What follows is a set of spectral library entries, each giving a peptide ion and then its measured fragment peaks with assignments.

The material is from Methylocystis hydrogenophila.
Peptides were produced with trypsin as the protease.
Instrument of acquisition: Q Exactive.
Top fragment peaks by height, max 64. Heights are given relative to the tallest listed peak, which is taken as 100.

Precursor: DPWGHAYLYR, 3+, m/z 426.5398
* mass=110.072; height=47; ion=Imm-H
* mass=117.102; height=13
* mass=120.081; height=8
* mass=125.071; height=21
* mass=130.065; height=11
* mass=132.081; height=7
* mass=136.076; height=58; ion=Imm-Y
* mass=147.113; height=9
* mass=158.093; height=6; ion=y_1-NH3
* mass=159.092; height=51; ion=Imm-W
* mass=167.081; height=9
* mass=167.093; height=17; ion=int GH-CO
* mass=170.060; height=15
* mass=175.119; height=33; ion=y_1
* mass=178.061; height=13
* mass=185.092; height=78; ion=a_2
* mass=195.089; height=45; ion=int GH
* mass=207.112; height=14
* mass=209.104; height=12; ion=int HA
* mass=213.087; height=17; ion=b_2
* mass=225.616; height=17
* mass=239.614; height=22
* mass=246.182; height=7
* mass=247.144; height=6
* mass=249.160; height=7
* mass=256.144; height=7
* mass=260.105; height=10
* mass=265.610; height=14
* mass=266.127; height=18; ion=int GHA
* mass=275.132; height=7
* mass=279.609; height=14
* mass=294.123; height=49
* mass=321.156; height=12; ion=y_2-NH3
* mass=322.117; height=7
* mass=338.182; height=44; ion=y_2
* mass=342.667; height=6
* mass=345.250; height=6
* mass=346.213; height=6
* mass=361.657; height=6
* mass=364.138; height=8
* mass=381.166; height=17; ion=int WGH
* mass=388.198; height=49; ion=y_9³⁺
* mass=400.856; height=6
* mass=401.189; height=9
* mass=407.177; height=10
* mass=411.716; height=89; ion=y_6²⁺
* mass=414.862; height=21
* mass=422.708; height=42
* mass=440.227; height=76; ion=y_7²⁺
* mass=451.267; height=74; ion=y_3
* mass=459.217; height=6
* mass=478.218; height=10; ion=int PWGH
* mass=516.198; height=6
* mass=524.259; height=8
* mass=524.754; height=69; ion=y_8-NH3²⁺
* mass=533.267; height=57; ion=y_8²⁺
* mass=549.258; height=7; ion=int PWGHA
* mass=581.791; height=7; ion=y_9²⁺
* mass=591.388; height=13
* mass=614.330; height=87; ion=y_4
* mass=685.366; height=100; ion=y_5
* mass=751.414; height=17
* mass=822.426; height=11; ion=y_6
* mass=879.446; height=23; ion=y_7
P(correct): 0.99

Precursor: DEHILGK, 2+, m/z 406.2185
* mass=60.045; height=5
* mass=69.071; height=4
* mass=70.066; height=68
* mass=72.082; height=18
* mass=74.061; height=9
* mass=84.045; height=10; ion=Imm-E-H2O
* mass=84.081; height=42; ion=Imm-K-NH3
* mass=86.097; height=100; ion=Imm-L/I
* mass=88.040; height=8; ion=a_1
* mass=101.108; height=4; ion=Imm-K
* mass=102.055; height=11; ion=Imm-E
* mass=104.053; height=4
* mass=110.072; height=26; ion=Imm-H
* mass=113.071; height=4
* mass=120.081; height=5
* mass=129.102; height=39; ion=y_1-H2O
* mass=130.065; height=4
* mass=130.086; height=18; ion=y_1-NH3
* mass=136.076; height=17
* mass=141.102; height=13
* mass=143.118; height=4
* mass=147.113; height=24; ion=y_1
* mass=155.082; height=5
* mass=157.134; height=5
* mass=166.061; height=4
* mass=169.098; height=5
* mass=173.092; height=10
* mass=173.129; height=12
* mass=175.119; height=14
* mass=181.061; height=3
* mass=185.129; height=3
* mass=185.165; height=15
* mass=186.124; height=6; ion=y_2-H2O
* mass=199.071; height=4
* mass=201.087; height=6
* mass=201.123; height=5
* mass=204.134; height=16; ion=y_2
* mass=217.082; height=12; ion=a_2
* mass=223.155; height=6
* mass=226.155; height=5
* mass=232.140; height=4
* mass=244.165; height=24
* mass=246.156; height=5
* mass=251.150; height=11
* mass=270.109; height=4
* mass=284.184; height=17; ion=y_5²⁺
* mass=300.150; height=3
* mass=317.218; height=8; ion=y_3
* mass=339.700; height=7; ion=y_6-H2O²⁺
* mass=349.195; height=6
* mass=349.683; height=6
* mass=382.136; height=18; ion=b_3
* mass=382.518; height=5
* mass=382.846; height=10
* mass=430.302; height=6; ion=y_4
* mass=475.764; height=4
* mass=495.220; height=7; ion=b_4
* mass=524.291; height=5
* mass=525.234; height=4
* mass=560.323; height=6
* mass=567.363; height=8; ion=y_5
* mass=599.289; height=17
* mass=611.281; height=4
* mass=698.360; height=5
P(correct): 0.99

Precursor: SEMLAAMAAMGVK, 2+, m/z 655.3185
* mass=102.055; height=7; ion=Imm-E
* mass=104.053; height=28; ion=Imm-M
* mass=105.066; height=6
* mass=110.072; height=16
* mass=120.081; height=100
* mass=129.102; height=12; ion=y_1-H2O
* mass=130.086; height=6; ion=y_1-NH3
* mass=136.076; height=17
* mass=143.118; height=6
* mass=147.113; height=15; ion=y_1
* mass=154.050; height=5
* mass=157.134; height=14; ion=int LA-CO
* mass=159.092; height=5
* mass=171.076; height=7
* mass=171.113; height=6
* mass=173.129; height=12
* mass=175.119; height=14
* mass=185.129; height=10; ion=int LA
* mass=188.103; height=6
* mass=189.087; height=31; ion=a_2
* mass=201.124; height=13
* mass=216.098; height=15
* mass=217.082; height=98; ion=b_2
* mass=217.137; height=32; ion=int ML-CO
* mass=228.134; height=5
* mass=232.140; height=6
* mass=233.165; height=42
* mass=245.132; height=14; ion=int ML
* mass=261.160; height=13
* mass=274.122; height=6; ion=int AAM
* mass=288.120; height=6
* mass=303.101; height=7
* mass=303.202; height=15; ion=y_3
* mass=315.203; height=28
* mass=316.167; height=5; ion=int MLA
* mass=330.110; height=5; ion=b_3-H2O
* mass=345.159; height=6; ion=int AAMA
* mass=348.123; height=47; ion=b_3
* mass=382.187; height=8
* mass=401.203; height=5
* mass=416.193; height=5
* mass=434.245; height=15; ion=y_4
* mass=458.237; height=18
* mass=461.206; height=6; ion=b_4
* mass=505.281; height=12; ion=y_5
* mass=514.235; height=5; ion=b_5-H2O
* mass=560.305; height=8
* mass=576.320; height=18; ion=y_6
* mass=621.826; height=5
* mass=642.355; height=7
* mass=682.366; height=7
* mass=707.359; height=32; ion=y_7
* mass=743.885; height=7
* mass=744.383; height=9
* mass=757.384; height=5
* mass=778.395; height=45; ion=y_8
* mass=849.432; height=81; ion=y_9
* mass=872.413; height=6
* mass=950.454; height=5
* mass=962.517; height=29; ion=y_10
* mass=1006.513; height=12
* mass=1093.557; height=15; ion=y_11
* mass=1094.543; height=6
* mass=1105.584; height=7
P(correct): 0.99

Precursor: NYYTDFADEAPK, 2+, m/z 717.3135
* mass=101.071; height=2
* mass=110.072; height=5
* mass=119.049; height=3
* mass=120.081; height=7; ion=Imm-F
* mass=129.102; height=9; ion=y_1-H2O
* mass=130.086; height=4; ion=y_1-NH3
* mass=136.076; height=64; ion=Imm-Y
* mass=143.118; height=3
* mass=146.060; height=8
* mass=147.113; height=8; ion=y_1
* mass=157.133; height=6
* mass=159.092; height=3
* mass=171.113; height=3
* mass=175.119; height=6
* mass=185.092; height=2
* mass=185.128; height=4
* mass=191.081; height=4
* mass=199.181; height=4
* mass=201.124; height=2
* mass=217.082; height=2; ion=int TD
* mass=226.155; height=5; ion=y_2-H2O
* mass=233.092; height=14
* mass=233.165; height=3
* mass=237.124; height=2; ion=int YT-CO
* mass=244.166; height=24; ion=y_2
* mass=250.119; height=100; ion=a_2
* mass=261.087; height=3; ion=b_2-NH3
* mass=265.118; height=3; ion=int YT
* mass=276.099; height=5
* mass=278.114; height=27; ion=b_2
* mass=297.120; height=4
* mass=299.139; height=6
* mass=315.203; height=10; ion=y_3
* mass=316.115; height=2; ion=int ADE
* mass=372.225; height=3
* mass=396.156; height=2
* mass=423.166; height=3; ion=b_3-H2O
* mass=424.148; height=3; ion=b_3-NH3
* mass=426.238; height=3; ion=y_4-H2O
* mass=441.176; height=20; ion=b_3
* mass=444.245; height=8; ion=y_4
* mass=477.252; height=3
* mass=559.271; height=7; ion=y_5
* mass=630.308; height=10; ion=y_6
* mass=651.292; height=3; ion=y_11-H2O²⁺
* mass=665.288; height=2
* mass=671.386; height=3
* mass=695.286; height=2
* mass=727.411; height=3
* mass=728.414; height=3
* mass=750.287; height=5
* mass=771.398; height=2
* mass=777.378; height=13; ion=y_7
* mass=884.528; height=3
* mass=885.532; height=4
* mass=892.402; height=16; ion=y_8
* mass=913.343; height=3
* mass=966.447; height=2
* mass=975.444; height=3; ion=y_9-H2O
* mass=993.452; height=37; ion=y_9
* mass=1042.539; height=4
* mass=1138.507; height=4; ion=y_10-H2O
* mass=1156.516; height=38; ion=y_10
* mass=1329.553; height=4
P(correct): 0.99